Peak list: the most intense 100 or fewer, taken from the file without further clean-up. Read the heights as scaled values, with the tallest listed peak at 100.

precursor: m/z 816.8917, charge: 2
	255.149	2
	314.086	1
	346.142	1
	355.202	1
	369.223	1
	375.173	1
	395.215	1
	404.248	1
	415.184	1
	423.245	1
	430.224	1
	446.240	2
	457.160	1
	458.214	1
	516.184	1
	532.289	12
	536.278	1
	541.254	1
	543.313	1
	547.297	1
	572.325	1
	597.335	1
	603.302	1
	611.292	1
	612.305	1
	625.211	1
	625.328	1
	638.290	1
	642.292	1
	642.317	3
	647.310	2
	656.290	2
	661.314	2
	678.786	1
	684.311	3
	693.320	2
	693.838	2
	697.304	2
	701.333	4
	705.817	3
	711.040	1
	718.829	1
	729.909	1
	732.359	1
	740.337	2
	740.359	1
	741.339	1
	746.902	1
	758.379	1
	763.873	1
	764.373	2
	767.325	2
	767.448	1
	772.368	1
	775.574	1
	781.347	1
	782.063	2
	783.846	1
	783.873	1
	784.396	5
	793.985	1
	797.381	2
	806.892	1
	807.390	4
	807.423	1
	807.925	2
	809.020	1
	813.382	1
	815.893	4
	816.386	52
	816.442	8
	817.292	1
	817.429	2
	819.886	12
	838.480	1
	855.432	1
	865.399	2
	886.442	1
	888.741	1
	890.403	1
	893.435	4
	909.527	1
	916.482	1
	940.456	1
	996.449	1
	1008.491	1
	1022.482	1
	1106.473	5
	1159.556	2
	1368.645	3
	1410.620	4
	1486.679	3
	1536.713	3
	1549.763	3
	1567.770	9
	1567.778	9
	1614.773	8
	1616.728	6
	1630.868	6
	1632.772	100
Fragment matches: y4 at 404.248; y6 +C(+57.02)E at 693.320; y8 +LS at 893.435; y9 +E at 1022.482; y10 +H at 1159.556; y12 2+ +QV at 693.838; b3 +M(+15.99)VQ at 375.173; b5 +VH at 611.292; b6 +E at 740.337; b8 +LS at 940.456; b13 at 1486.679; y12-H2O at 1368.645; b5-CH4SO at 547.297; p at 1632.772; b6 13C at 741.339
Sequence: M(+15.99)VQVHELSC(+57.02)EGISK - 0.90
Chemical formula: C67H113N19O24S2
Theoretical neutral mass: 1631.7647 Da
Mass error: +2.5 ppm
Explained intensity: 34%
Protein: Protein transport protein Sec23B (Sec23b, Q9D662)
Position in protein: 172-185

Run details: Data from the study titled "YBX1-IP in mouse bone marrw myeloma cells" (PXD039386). The sample is from Mus musculus. Experimental condition: material: bone marrow myeloma cells; treatment: immunoprecipitation with anti-YBX1 antibody; extract: YBX1 immunoprecipitate, in-gel trypsin digest. Digestion of the proteins employed trypsin. Precursors were fragmented using CID; instrument: Q Exactive HF.